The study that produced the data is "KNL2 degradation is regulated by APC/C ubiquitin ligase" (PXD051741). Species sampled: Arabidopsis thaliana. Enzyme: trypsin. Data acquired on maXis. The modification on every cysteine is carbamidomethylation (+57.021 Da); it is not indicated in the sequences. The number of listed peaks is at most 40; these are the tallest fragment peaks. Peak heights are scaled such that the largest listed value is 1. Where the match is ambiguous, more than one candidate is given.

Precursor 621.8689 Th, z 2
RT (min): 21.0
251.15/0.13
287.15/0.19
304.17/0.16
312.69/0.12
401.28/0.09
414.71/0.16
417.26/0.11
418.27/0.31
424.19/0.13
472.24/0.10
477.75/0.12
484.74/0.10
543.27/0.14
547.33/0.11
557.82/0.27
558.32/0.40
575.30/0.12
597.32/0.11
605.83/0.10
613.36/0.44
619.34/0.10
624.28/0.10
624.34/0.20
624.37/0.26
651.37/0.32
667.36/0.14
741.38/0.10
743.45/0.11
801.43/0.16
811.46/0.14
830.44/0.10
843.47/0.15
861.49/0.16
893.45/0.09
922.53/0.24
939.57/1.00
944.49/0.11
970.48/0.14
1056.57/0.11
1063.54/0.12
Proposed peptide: FRPVTLERPK
Estimated probability: 0.90
PTMs: none
Chemical formula: C57H95N17O14
Calculated monoisotopic mass: 1241.7244 Da
Precursor mass error: -1.0 ppm
Matched intensity: 37%
Bond coverage: 3 of 9
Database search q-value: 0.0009
Precursor neutral mass: 1241.723 Da
Matched peaks:
287.15: b2-NH3
304.17: b2
312.69: y5-H2O++
613.36: prec-NH3++
624.37: y5-H2O
743.45: y6
843.47: b7
922.53: y8-NH3
939.57: y8